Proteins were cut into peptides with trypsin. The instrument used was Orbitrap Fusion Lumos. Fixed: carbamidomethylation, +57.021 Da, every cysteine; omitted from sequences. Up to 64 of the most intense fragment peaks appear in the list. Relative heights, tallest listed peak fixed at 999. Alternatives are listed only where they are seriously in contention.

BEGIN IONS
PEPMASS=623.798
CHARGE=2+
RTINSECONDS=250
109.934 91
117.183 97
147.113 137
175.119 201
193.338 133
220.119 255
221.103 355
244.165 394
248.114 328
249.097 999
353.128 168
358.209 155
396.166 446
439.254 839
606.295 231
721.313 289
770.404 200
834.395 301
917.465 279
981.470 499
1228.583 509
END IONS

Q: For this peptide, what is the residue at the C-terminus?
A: It is lysine (K).

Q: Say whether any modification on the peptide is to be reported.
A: Yes - oxidation on M7.

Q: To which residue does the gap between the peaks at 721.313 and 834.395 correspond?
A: They sit 113.082 apart, and that matches leucine or isoleucine (L/I) (residue mass 113.084).

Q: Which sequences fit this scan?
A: QHFLDSM[Oxidation]QPK
Assignment confidence: 0.99

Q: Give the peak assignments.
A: 147.113 is y1, 244.165 is y2, 606.295 is y5, 721.313 is y6, 834.395 is y7, 981.470 is y8, 770.404 is y7-64, 917.465 is y8-64, 248.114 is b2-18, 249.097 is b2-17, 396.166 is b3-17

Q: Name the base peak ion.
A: The peak at m/z 249.097 is b2-17: the first 2 residues (QH), charge 1+ after loss of ammonia.

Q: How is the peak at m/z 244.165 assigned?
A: The ion y2 accounts for m/z 244.165: the last 2 residues (PK), charge 1+.

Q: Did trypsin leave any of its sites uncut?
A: It has none.